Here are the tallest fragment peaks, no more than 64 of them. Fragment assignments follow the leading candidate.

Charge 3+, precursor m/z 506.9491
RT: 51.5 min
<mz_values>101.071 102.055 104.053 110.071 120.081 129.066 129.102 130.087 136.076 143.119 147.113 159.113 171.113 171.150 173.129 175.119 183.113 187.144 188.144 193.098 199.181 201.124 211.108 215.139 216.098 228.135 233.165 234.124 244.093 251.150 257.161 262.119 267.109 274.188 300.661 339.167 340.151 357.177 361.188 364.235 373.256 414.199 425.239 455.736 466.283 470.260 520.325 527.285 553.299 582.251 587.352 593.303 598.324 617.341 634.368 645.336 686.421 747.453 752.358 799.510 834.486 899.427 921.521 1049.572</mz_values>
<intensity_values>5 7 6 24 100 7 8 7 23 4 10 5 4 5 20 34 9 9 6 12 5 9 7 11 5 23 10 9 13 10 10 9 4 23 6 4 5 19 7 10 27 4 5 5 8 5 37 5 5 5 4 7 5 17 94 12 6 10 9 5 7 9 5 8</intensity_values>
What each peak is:
101.071 internal GA-28
102.055 imm. E
120.081 imm. F
129.066 internal GA
143.119 internal LG-28
171.113 internal LG
173.129 internal SI-28
175.119 y1
183.113 internal SI-18
201.124 internal SI
211.108 b2-17
216.098 internal GAS
228.135 b2
234.124 internal NF-28
244.093 internal NE
257.161 y2-17
262.119 internal NF
274.188 y2
339.167 b3-18
340.151 b3-17
357.177 b3
361.188 internal NFV
373.256 y3
414.199 internal NELG
470.260 b4
520.325 y4
527.285 b5
598.324 b6
617.341 y5-17
634.368 y5
747.453 y6
834.486 y7
921.521 y8
1049.572 y10
Candidate: LNELGASSINFVVR
Reliability: confident
Also possible: none found
Theoretical neutral mass: 1517.8202 Da | Error: +3.5 ppm | Share of listed intensity explained: 69% | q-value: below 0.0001 | Residues whose order the peaks leave open: L1-N2

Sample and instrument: enzyme=trypsin. For these spectra the fragmentation method was HCD.